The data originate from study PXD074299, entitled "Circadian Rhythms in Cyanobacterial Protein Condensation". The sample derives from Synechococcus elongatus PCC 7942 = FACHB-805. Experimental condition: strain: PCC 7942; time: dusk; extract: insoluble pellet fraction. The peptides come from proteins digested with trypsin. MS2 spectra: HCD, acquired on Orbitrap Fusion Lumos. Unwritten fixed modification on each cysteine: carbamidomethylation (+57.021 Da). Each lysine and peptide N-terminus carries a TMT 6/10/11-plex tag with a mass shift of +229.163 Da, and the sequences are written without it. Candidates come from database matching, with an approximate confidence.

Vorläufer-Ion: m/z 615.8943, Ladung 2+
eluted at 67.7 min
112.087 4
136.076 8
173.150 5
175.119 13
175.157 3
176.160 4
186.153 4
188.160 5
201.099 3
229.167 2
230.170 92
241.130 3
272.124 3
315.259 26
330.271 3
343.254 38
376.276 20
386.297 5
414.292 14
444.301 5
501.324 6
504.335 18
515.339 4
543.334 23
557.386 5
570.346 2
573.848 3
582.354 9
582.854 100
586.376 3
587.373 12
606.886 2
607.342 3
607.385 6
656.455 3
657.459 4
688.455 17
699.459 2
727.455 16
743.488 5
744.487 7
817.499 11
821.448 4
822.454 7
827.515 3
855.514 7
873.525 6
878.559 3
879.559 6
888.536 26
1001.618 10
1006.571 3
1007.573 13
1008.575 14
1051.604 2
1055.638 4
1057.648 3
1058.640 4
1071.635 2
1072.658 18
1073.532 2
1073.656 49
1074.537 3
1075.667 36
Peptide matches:
1. LAEALQK (confidence 99%)
Mods: only the fixed ones
Formula: C50[13C]8H101N11[15N]2O15
Error: -0.7 ppm
Bond coverage: 5 of 6
Assignments: 230.17 cleaved tag; 343.25 b1; 888.54 y6; 315.26 a1; 543.33 b3; 376.28 y1; 504.34 y2; 688.46 y4; 727.46 b5; 414.29 b2; 817.50 y5; 855.51 b6; 607.39 p-NH3(2+); 386.30 a2; 515.34 a3; 272.12 internal AEA; 827.52 a6; 606.89 p-H2O(2+); 699.46 a5